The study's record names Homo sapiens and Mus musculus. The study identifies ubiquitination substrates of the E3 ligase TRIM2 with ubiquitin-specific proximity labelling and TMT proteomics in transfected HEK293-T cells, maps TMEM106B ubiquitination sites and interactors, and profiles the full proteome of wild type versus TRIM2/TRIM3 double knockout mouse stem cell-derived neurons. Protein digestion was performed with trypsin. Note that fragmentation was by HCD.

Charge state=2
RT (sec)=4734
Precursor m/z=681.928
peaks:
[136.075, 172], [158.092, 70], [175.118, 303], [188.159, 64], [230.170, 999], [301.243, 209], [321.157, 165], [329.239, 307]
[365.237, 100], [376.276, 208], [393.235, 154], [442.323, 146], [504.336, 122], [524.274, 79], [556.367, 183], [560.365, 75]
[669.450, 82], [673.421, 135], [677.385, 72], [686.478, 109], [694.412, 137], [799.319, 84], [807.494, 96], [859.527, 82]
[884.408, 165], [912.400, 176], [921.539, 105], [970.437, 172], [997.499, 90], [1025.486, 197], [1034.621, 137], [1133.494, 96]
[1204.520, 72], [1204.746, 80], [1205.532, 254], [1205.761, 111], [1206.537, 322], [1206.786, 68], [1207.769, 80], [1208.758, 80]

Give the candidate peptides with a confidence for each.
* [TMT6plex]-VLNLW[Trp->Kynurenin]QK[TMT6plex] [0.90]

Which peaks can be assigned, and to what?
intact tag 230.17, a1 301.24, b1 329.24, y1 376.28, b2 442.32, y2 504.34, b3 556.37, b4 669.45, precursor-17^2 673.42, y3-17 677.39, y3 694.41, y4 807.49, b5 859.53, y5 921.54, y6 1034.62

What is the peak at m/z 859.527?
m/z 859.527 is identified as b5, representing the first 5 residues (VLNLW), charge 1+.

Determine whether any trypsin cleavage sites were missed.
Count: 0.

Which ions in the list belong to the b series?
b1, b2, b3, b4 and b5.

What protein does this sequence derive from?
SR-related and CTD-associated factor 4 (SCAF4, O95104, Homo sapiens), residues 113 to 119; number of other genes with the same peptide: 3.